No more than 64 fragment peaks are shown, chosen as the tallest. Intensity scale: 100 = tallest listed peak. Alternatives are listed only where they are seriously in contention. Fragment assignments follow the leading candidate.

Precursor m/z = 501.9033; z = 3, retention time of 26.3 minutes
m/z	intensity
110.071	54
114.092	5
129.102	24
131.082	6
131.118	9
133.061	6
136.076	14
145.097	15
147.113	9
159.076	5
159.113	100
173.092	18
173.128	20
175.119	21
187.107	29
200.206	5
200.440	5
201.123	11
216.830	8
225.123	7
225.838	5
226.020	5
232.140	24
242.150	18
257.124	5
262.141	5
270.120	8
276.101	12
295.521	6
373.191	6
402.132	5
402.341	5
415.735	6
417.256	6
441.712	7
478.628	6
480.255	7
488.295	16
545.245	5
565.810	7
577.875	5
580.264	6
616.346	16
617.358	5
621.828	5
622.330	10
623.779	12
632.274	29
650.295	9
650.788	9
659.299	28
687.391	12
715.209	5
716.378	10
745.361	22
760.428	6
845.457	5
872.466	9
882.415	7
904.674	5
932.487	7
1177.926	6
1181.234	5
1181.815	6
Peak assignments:
- 110.071: immonium H
- 131.082: internal AS-CO
- 136.076: immonium Y
- 159.076: internal AS
- 159.113: a2
- 175.119: y1
- 187.107: b2
- 232.140: y2
- 441.712: y8++
- 580.264: y10++
- 623.779: y11++
- 632.274: y6
- 650.295: y12-H2O++
- 650.788: y12-NH3++
- 659.299: y12++
- 745.361: y7
- 882.415: y8
Best candidate: SVASYNHLGNNDGR [near certain]
Modifications: none | Elemental formula: C61H94N22O23 | Source protein: Inositol-3-phosphate synthase (A0A0F7ST93) | Residues: 371-384 | Residues whose order the peaks leave open: S1-V2, Y5-N6, G9-D12

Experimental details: Origin (species): Phaffia rhodozyma. Recorded for this sample: strain: CBS 6938; genotype: wild type; material: cells; time: 12 h culture; extract: K-ε-GG ubiquitin remnant peptide enrichment. Digested with trypsin. Fragmentation: HCD; instrument: Q Exactive HF-X.